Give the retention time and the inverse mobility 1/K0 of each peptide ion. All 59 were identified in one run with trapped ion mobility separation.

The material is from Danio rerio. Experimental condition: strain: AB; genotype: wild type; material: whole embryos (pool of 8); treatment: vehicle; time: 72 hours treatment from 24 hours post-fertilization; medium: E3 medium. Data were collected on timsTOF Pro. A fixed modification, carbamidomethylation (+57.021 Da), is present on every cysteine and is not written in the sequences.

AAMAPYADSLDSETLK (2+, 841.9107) RT 62.5 min; 1/K0 = 1.056
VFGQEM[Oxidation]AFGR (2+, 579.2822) RT 62.6 min; 1/K0 = 0.862
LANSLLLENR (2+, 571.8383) RT 67.0 min; 1/K0 = 0.861
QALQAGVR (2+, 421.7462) RT 21.5 min; 1/K0 = 0.746
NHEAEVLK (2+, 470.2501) RT 18.9 min; 1/K0 = 0.801
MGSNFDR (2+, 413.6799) RT 20.7 min; 1/K0 = 0.733
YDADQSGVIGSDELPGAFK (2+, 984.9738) RT 64.3 min; 1/K0 = 1.103
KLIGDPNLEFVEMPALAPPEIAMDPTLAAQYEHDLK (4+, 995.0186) RT 69.0 min; 1/K0 = 1.170
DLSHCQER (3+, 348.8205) RT 15.1 min; 1/K0 = 0.664
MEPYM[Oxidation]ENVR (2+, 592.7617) RT 55.5 min; 1/K0 = 0.860
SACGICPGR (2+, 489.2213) RT 20.7 min; 1/K0 = 0.790
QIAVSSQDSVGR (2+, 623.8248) RT 50.1 min; 1/K0 = 0.882
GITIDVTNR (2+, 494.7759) RT 58.3 min; 1/K0 = 0.806
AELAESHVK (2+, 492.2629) RT 18.7 min; 1/K0 = 0.813
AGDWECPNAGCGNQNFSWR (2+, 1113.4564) RT 62.0 min; 1/K0 = 1.137
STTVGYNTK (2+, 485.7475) RT 19.4 min; 1/K0 = 0.784
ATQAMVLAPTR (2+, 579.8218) RT 58.4 min; 1/K0 = 0.860
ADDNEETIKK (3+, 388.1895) RT 16.1 min; 1/K0 = 0.684
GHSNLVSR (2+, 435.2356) RT 16.3 min; 1/K0 = 0.757
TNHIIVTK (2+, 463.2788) RT 21.0 min; 1/K0 = 0.787
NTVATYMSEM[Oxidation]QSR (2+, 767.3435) RT 52.1 min; 1/K0 = 0.972
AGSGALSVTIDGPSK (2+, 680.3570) RT 55.9 min; 1/K0 = 0.941
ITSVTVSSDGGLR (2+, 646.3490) RT 53.3 min; 1/K0 = 0.918
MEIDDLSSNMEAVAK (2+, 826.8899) RT 63.0 min; 1/K0 = 1.051
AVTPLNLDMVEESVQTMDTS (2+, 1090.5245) RT 65.1 min; 1/K0 = 1.174
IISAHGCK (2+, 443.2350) RT 16.1 min; 1/K0 = 0.781
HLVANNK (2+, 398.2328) RT 67.4 min; 1/K0 = 0.731
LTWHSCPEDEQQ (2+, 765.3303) RT 53.9 min; 1/K0 = 0.953
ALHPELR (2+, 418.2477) RT 67.6 min; 1/K0 = 0.807
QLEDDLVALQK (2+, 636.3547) RT 64.5 min; 1/K0 = 0.943
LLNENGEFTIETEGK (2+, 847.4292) RT 62.6 min; 1/K0 = 1.030
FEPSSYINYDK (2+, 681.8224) RT 58.4 min; 1/K0 = 0.907
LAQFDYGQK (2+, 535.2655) RT 54.6 min; 1/K0 = 0.823
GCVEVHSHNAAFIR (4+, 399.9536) RT 68.9 min; 1/K0 = 0.765
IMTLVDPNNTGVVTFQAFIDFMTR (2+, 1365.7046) RT 68.9 min; 1/K0 = 1.367
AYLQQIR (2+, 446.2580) RT 58.9 min; 1/K0 = 0.784
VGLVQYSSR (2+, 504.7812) RT 58.3 min; 1/K0 = 0.811
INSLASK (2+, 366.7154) RT 18.5 min; 1/K0 = 0.705
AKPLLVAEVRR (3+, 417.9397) RT 69.4 min; 1/K0 = 0.753
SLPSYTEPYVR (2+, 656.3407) RT 62.2 min; 1/K0 = 0.925
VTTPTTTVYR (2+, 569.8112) RT 52.3 min; 1/K0 = 0.848
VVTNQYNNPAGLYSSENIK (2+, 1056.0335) RT 55.5 min; 1/K0 = 1.152
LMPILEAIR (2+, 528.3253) RT 67.8 min; 1/K0 = 0.847
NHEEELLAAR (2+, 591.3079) RT 67.5 min; 1/K0 = 0.928
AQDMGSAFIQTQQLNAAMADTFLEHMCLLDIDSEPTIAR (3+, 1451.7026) RT 68.1 min; 1/K0 = 1.161
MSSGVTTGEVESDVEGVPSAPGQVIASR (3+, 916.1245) RT 57.4 min; 1/K0 = 0.975
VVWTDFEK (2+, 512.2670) RT 67.1 min; 1/K0 = 0.822
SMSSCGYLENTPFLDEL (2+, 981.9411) RT 66.6 min; 1/K0 = 1.117
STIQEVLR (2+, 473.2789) RT 64.5 min; 1/K0 = 0.805
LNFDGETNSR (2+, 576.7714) RT 52.5 min; 1/K0 = 0.851
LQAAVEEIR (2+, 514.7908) RT 56.2 min; 1/K0 = 0.821
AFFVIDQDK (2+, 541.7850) RT 67.1 min; 1/K0 = 0.857
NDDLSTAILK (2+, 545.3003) RT 63.0 min; 1/K0 = 0.849
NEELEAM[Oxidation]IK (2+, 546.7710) RT 52.3 min; 1/K0 = 0.860
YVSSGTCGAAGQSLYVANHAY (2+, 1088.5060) RT 57.5 min; 1/K0 = 1.170
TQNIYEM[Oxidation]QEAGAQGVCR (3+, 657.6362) RT 49.7 min; 1/K0 = 0.889
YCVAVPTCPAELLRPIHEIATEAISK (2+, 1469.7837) RT 69.2 min; 1/K0 = 1.416
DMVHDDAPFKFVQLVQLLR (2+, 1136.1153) RT 69.9 min; 1/K0 = 1.245
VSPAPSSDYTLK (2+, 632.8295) RT 52.5 min; 1/K0 = 0.900